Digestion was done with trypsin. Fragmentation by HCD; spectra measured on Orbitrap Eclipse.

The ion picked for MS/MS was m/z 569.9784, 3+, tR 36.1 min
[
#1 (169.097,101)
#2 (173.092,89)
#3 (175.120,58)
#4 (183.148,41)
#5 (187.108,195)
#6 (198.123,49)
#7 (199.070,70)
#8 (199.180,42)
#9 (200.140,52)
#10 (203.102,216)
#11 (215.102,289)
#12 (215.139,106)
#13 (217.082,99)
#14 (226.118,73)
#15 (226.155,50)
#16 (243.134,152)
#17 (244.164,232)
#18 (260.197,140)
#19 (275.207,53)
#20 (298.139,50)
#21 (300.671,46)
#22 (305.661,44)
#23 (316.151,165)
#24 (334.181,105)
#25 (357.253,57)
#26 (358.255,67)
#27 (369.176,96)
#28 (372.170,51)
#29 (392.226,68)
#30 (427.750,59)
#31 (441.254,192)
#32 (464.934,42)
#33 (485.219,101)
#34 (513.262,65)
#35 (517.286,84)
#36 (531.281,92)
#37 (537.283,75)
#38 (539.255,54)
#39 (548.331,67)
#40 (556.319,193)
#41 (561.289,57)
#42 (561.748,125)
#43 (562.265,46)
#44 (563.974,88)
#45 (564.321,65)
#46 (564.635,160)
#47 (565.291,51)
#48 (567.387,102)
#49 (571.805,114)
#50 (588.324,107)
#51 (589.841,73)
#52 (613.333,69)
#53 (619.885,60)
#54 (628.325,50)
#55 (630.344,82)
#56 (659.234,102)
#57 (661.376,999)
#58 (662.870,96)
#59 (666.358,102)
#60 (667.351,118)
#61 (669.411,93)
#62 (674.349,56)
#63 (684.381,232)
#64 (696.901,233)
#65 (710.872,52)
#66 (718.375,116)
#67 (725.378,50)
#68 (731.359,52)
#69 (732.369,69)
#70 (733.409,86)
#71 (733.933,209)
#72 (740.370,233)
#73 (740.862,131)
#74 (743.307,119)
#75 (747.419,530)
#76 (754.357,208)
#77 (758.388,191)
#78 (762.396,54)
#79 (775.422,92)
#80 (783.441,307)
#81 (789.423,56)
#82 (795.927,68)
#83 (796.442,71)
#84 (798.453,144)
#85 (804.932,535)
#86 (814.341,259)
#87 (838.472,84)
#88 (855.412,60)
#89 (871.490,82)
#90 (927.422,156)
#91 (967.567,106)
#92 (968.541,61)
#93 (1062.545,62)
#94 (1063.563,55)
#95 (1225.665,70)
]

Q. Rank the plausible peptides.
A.
#1 VDTAPEKPREEPVLK (prob. 99%)

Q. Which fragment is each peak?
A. y11²⁺ 661.376 | y14²⁺ 804.932 | y13²⁺ 747.419 | b2 215.102 | y12²⁺ 696.901 | a2 187.108 | b3 316.151 | y2 260.197 | y8 967.567 | b4-H2O 369.176 | p-H2O³⁺ 563.974 | y14-H2O²⁺ 795.927 | y9²⁺ 548.331 | b3-H2O 298.139 | y12³⁺ 464.934